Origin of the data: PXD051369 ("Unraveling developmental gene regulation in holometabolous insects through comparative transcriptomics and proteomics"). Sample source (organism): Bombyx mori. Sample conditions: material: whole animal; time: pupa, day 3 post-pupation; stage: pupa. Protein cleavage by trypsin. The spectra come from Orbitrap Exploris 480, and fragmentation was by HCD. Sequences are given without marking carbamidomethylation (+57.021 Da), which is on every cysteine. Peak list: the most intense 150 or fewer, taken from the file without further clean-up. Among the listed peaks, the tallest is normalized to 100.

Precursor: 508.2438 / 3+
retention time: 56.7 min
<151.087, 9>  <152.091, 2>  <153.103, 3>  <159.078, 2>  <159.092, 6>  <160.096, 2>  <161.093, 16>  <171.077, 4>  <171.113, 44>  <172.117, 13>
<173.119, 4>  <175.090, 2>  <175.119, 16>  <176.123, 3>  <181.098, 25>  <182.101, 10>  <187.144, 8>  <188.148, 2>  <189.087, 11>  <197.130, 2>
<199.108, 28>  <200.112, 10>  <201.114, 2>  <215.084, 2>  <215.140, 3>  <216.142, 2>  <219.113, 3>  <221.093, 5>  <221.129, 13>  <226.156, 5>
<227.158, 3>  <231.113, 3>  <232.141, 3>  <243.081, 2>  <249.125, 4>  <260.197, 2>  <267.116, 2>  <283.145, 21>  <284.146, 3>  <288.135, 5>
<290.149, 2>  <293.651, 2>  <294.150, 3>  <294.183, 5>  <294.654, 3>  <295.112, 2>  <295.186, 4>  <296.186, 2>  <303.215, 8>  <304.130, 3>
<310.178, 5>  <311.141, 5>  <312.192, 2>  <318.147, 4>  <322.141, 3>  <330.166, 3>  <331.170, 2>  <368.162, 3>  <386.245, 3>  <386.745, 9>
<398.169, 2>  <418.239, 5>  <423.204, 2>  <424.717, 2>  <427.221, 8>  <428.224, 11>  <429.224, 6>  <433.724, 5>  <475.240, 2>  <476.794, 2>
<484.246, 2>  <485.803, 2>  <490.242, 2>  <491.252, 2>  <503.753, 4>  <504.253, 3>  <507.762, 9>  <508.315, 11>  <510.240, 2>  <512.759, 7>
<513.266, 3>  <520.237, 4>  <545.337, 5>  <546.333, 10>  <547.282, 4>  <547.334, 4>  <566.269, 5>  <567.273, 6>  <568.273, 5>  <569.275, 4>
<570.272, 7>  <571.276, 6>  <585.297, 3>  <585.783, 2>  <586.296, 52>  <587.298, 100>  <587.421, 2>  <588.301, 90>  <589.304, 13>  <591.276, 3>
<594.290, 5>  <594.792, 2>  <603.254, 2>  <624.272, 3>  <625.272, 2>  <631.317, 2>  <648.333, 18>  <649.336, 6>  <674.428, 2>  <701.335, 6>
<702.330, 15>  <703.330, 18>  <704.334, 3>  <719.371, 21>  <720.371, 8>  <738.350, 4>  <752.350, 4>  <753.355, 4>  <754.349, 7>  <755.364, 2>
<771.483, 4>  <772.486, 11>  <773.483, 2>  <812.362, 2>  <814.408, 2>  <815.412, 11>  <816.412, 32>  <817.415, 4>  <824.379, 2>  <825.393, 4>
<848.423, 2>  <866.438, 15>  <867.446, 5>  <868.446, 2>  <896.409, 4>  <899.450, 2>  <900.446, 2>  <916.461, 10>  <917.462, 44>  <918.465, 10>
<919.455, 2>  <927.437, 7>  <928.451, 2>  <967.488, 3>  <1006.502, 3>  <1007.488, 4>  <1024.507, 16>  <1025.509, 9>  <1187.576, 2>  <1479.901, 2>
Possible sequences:
1. STFYGTFATEDRK (secure, 99%)
Elemental formula: C68H99N17O23
Explained intensity: 18%
Backbone bonds with an ion: 10 of 12
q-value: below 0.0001
Neutral mass: 1521.710 Da
Order not shown by the fragments: S1-T2, R12-K13
Fragment assignments: 161.09 (a2); 171.08 (b2-H2O); 189.09 (b2); 303.22 (y2); 304.13 (YGT-H2O internal); 318.15 (b3-H2O); 322.14 (YGT internal); 368.16 (FYG internal); 418.24 (y3); 424.72 (y7-H2O++); 433.72 (y7++); 475.24 (y8-H2O++); 484.25 (y8++); 503.75 (y9-H2O++); 504.25 (y9-H2O++ isotope); 512.76 (y9++); 547.28 (y4); 585.78 (y10-NH3++); 594.29 (y10++); 594.79 (y10++ isotope); 648.33 (y5); 649.34 (y5 isotope); 719.37 (y6); 720.37 (y6 isotope); 848.42 (y7-H2O); 866.44 (y7); 867.45 (y7 isotope); 868.45 (y7 2nd isotope); 967.49 (y8); 1006.50 (y9-H2O); 1007.49 (y9-NH3); 1024.51 (y9); 1025.51 (y9 isotope); 1187.58 (y10)